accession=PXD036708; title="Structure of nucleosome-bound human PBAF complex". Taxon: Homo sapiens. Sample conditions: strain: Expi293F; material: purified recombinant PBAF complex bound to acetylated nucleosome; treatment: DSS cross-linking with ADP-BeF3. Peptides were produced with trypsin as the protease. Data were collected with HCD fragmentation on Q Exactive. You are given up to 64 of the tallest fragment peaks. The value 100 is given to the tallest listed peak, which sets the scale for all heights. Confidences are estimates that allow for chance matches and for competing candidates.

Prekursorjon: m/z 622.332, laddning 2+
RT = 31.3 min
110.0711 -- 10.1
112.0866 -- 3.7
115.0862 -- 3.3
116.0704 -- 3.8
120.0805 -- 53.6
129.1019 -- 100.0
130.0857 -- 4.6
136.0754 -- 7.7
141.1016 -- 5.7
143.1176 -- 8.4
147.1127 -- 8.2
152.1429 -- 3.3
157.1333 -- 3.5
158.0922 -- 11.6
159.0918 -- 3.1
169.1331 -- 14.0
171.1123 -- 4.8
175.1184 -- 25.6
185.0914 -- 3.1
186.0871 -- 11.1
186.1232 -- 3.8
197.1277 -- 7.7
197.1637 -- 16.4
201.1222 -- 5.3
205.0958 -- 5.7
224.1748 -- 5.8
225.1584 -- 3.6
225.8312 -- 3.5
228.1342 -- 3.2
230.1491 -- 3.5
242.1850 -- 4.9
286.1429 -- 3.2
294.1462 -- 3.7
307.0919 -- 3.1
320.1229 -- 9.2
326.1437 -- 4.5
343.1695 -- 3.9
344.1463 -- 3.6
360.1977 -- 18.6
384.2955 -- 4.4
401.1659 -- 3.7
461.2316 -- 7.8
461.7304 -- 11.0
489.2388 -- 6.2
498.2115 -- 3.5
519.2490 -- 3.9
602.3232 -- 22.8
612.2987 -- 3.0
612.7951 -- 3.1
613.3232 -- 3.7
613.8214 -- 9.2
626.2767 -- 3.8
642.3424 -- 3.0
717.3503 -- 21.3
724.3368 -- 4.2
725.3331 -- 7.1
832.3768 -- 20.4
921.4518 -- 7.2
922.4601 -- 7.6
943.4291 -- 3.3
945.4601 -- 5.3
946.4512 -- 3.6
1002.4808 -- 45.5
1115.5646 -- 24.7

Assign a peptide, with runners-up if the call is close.
KLGIN[+0.9840]DIEGQR (near certain)

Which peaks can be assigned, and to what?
112.0866 immonium R-NH3, 158.0922 y1-NH3, 175.1184 y1, 224.1748 b2-H2O, 225.1584 b2-NH3, 242.1850 b2, 343.1695 y3-NH3, 344.1463 IN[+0.9840]D internal, 360.1977 y3, 401.1659 GIN[+0.9840]D internal, 489.2388 y4, 602.3232 y5, 613.3232 prec-H2O^2, 613.8214 prec-NH3^2, 642.3424 b6, 717.3503 y6, 832.3768 y7, 945.4601 y8, 1002.4808 y9, 1115.5646 y10

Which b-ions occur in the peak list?
b2 and b6.

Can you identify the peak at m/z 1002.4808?
The peak at m/z 1002.4808 comes from y9, that is, the last 9 residues (GINDIEGQR), charge 1+.